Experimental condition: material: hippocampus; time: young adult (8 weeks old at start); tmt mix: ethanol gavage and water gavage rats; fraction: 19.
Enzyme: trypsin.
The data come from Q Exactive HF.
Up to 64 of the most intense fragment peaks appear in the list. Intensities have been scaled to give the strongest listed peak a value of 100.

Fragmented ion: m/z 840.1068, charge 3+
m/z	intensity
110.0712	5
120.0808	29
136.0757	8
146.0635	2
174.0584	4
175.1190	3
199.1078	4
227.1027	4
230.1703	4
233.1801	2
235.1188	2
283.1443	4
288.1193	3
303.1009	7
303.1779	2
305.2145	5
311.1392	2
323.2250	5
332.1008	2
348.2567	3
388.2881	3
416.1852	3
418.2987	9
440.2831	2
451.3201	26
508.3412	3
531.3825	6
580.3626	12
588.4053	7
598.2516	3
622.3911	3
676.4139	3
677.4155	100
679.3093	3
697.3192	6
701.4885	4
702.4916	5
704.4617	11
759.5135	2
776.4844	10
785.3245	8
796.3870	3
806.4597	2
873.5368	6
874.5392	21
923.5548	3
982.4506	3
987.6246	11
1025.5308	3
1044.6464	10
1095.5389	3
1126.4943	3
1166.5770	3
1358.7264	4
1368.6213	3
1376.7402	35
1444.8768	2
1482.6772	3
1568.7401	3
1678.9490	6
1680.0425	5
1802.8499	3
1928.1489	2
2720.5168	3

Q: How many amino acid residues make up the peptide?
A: A total of 21 residues.

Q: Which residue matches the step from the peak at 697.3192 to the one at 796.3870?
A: The two peaks differ by 99.0678; this matches valine (V), residue mass 99.0684.

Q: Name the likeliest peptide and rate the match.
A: YFSEAVVEGLASDGGLFVPEK(tmtpro)
Estimated confidence: 0.99
Not ruled out: none found

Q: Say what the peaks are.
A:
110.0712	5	unknown
120.0808	29	imm F
136.0757	8	imm Y
146.0635	2	unknown
174.0584	4	unknown
175.1190	3	unknown
199.1078	4	internal PE-CO
227.1027	4	internal PE
230.1703	4	unknown
233.1801	2	unknown
235.1188	2	unknown
283.1443	4	a2
288.1193	3	internal SEA
303.1009	7	unknown
303.1779	2	unknown
305.2145	5	cleaved tag
311.1392	2	b2
323.2250	5	unknown
332.1008	2	unknown
348.2567	3	unknown
388.2881	3	unknown
416.1852	3	unknown
418.2987	9	unknown
440.2831	2	unknown
451.3201	26	y1
508.3412	3	unknown
531.3825	6	unknown
580.3626	12	y2
588.4053	7	unknown
598.2516	3	b5
622.3911	3	unknown
676.4139	3	unknown
677.4155	100	y3
679.3093	3	b6-H2O
697.3192	6	b6
701.4885	4	unknown
702.4916	5	unknown
704.4617	11	unknown
759.5135	2	unknown
776.4844	10	y4
785.3245	8	unknown
796.3870	3	b7
806.4597	2	unknown
873.5368	6	unknown
874.5392	21	unknown
923.5548	3	y5
982.4506	3	b9
987.6246	11	unknown
1025.5308	3	unknown
1044.6464	10	unknown
1095.5389	3	b10
1126.4943	3	unknown
1166.5770	3	b11
1358.7264	4	unknown
1368.6213	3	b13
1376.7402	35	unknown
1444.8768	2	unknown
1482.6772	3	b15
1568.7401	3	unknown
1678.9490	6	unknown
1680.0425	5	unknown
1802.8499	3	unknown
1928.1489	2	unknown
2720.5168	3	unknown

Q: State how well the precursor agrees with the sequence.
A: From the calculated m/z, 840.1061, an error of +0.9 ppm follows.